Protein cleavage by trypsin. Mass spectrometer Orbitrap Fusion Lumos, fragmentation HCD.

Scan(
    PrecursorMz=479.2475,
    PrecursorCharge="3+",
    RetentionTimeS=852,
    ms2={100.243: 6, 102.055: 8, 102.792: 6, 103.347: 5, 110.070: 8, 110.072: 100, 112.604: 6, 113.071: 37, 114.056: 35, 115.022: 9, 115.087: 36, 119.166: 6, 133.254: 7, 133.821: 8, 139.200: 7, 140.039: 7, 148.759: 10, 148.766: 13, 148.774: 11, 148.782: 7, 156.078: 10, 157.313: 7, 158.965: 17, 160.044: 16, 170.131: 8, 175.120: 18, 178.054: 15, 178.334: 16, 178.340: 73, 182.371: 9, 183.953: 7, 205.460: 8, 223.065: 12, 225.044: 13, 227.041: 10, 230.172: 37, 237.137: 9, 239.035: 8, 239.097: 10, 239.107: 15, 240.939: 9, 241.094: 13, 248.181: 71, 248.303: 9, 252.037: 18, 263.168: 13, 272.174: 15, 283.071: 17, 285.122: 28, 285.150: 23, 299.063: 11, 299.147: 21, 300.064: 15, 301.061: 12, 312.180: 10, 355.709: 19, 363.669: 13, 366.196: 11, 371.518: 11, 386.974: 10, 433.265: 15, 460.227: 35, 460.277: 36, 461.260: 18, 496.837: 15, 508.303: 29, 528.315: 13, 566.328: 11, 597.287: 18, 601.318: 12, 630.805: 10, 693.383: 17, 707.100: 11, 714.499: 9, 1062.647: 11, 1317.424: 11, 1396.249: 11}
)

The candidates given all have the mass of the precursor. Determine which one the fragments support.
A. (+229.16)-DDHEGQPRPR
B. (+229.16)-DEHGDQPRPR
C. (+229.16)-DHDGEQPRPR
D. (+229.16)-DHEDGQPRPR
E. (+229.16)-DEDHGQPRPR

A
How many b and y ions match? 8 for A, 3 for B, 5 for C, 5 for D and 5 for E.

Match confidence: confident, 98%
Fragment matches: 175.120 y1, 272.174 y2, 263.168 y4++, 355.709 y6++, 460.227 b2, 597.287 b3, 299.147 b3++, 363.669 b4++, 508.303 y4-NH3, 693.383 y6-NH3, 102.055 immonium E, 110.072 immonium H, 230.172 whole tag